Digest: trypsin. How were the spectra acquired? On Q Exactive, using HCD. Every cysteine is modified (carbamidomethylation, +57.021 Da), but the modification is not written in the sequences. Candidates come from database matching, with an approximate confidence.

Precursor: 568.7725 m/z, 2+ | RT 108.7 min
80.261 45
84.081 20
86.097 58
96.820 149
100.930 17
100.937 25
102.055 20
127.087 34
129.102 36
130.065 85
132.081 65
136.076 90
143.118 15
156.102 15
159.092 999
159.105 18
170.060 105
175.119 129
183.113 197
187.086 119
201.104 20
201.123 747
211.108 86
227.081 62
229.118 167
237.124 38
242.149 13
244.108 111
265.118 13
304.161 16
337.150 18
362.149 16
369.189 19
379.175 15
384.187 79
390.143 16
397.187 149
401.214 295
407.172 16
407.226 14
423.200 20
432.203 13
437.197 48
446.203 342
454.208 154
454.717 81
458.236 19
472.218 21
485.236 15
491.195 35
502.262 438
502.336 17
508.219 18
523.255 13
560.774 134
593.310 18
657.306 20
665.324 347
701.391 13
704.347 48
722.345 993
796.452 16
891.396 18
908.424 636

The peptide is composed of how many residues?
Number of residues: 9.

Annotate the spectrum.
y1 at 175.119 | y2 at 304.161 | y3 at 401.214 | y4 at 502.262 | y5 at 665.324 | y6 at 722.345 | y7 at 908.424 | y7(2+) at 454.717 | b2 at 229.118 | b4 at 472.218 | y3-NH3 at 384.187 | y4-NH3 at 485.236 | y7-NH3 at 891.396 | y7-NH3(2+) at 446.203 | b2-H2O at 211.108 | b3-H2O at 397.187 | b4-H2O at 454.208 | a1 at 102.055 | a2 at 201.123 | internal-YT-CO at 237.124 | internal-WG at 244.108 | internal-YT at 265.118 | internal-WGY at 407.172 | internal-WGYT at 508.219 | Y immonium at 136.076 | W immonium at 159.092

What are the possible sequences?
EVWGYTPER
ID confidence: 99%

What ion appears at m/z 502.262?
m/z 502.262: y4, the last 4 residues (TPER), charge 1+.

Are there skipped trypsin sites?
Missed sites: 0.